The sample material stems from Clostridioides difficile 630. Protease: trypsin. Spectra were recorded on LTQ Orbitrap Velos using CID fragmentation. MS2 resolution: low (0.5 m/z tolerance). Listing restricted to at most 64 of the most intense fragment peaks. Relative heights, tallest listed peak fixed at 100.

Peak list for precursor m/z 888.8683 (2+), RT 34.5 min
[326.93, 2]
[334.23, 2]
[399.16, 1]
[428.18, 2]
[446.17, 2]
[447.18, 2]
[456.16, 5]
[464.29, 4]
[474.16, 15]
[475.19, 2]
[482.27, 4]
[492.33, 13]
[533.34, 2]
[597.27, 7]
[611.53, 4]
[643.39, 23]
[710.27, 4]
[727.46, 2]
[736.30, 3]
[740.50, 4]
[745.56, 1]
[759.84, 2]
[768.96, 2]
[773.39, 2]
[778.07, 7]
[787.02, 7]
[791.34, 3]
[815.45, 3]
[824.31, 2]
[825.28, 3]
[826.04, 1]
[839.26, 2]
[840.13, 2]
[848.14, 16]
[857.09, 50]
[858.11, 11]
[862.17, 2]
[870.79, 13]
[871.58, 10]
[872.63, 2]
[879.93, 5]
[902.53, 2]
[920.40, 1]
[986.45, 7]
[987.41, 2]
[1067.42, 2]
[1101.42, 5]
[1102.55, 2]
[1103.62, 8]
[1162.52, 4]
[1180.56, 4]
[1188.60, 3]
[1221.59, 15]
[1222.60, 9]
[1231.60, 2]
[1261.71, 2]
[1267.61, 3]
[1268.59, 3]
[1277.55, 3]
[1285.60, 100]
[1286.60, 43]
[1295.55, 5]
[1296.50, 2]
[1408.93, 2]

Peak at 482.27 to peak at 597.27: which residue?
Between the peaks lies a gap of 115.00, matching aspartate (D), for which the residue mass is 115.03.

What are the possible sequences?
FGTGEPSDEM(ox)IDSM(ox)TK
Certainty: 99%

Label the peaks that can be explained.
474.16 (b5-18), 475.19 (b5-18 M+1), 482.27 (y4), 492.33 (b5), 597.27 (y5), 643.39 (y11(2+)), 710.27 (y6), 736.30 (y13(2+)), 773.39 (b8-18), 787.02 (y14(2+)), 791.34 (b8), 815.45 (y15(2+)), 879.93 (precursor-18(2+)), 920.40 (b9), 986.45 (y8), 987.41 (y8 M+1), 1067.42 (b10), 1101.42 (y9), 1102.55 (y9 M+1), 1162.52 (b11-18), 1180.56 (b11), 1188.60 (y10), 1277.55 (b12-18), 1285.60 (y11), 1286.60 (y11 M+1), 1295.55 (b12), 1296.50 (b12 M+1)

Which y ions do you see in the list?
y4, y5, y6, y8, y9, y10, y11, y13, y14 and y15.

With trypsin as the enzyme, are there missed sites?
It has none.

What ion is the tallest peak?
The m/z 1285.60 peak is y11, meaning the last 11 residues (PSDEMIDSMTK), charge 1+.

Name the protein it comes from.
4-hydroxybutyrate dehydrogenase (4-hydroxybutanoate:NAD+ oxidoreductase) (4hbD, Q185L3), residues 57 to 72.